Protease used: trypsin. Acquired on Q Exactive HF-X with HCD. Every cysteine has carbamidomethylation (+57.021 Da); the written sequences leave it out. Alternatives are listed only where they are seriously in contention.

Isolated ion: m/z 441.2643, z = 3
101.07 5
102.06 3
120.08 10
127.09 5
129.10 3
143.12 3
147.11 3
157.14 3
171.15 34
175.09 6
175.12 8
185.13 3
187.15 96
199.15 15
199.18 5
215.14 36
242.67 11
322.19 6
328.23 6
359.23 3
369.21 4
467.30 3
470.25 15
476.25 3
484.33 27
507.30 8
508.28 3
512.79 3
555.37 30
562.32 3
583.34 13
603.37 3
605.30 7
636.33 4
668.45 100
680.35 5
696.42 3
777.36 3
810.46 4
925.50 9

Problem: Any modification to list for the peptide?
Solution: Negative.

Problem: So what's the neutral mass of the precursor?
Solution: 1320.771 Da, from (m/z − 1.00728) × 3.

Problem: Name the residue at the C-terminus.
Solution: R, that is, arginine.

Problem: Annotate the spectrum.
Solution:
y1 +R 175.12
y3 +GH 369.21
y4 +T 470.25
y5 +L 583.34
y6 +L 696.42
y7 +N 810.46
y8 +D 925.50
y9²⁺ +V 512.79
y10²⁺ +V 562.32
b2 +VV 199.15
a2 171.15

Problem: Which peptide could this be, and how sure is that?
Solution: VVVVDNLLTGHR (confidence 99%)
Likely interfering peptide: TIIAPVLR (2+), giving b2 215.14, b3 328.23, y4 484.33, y5 555.37, y6 668.45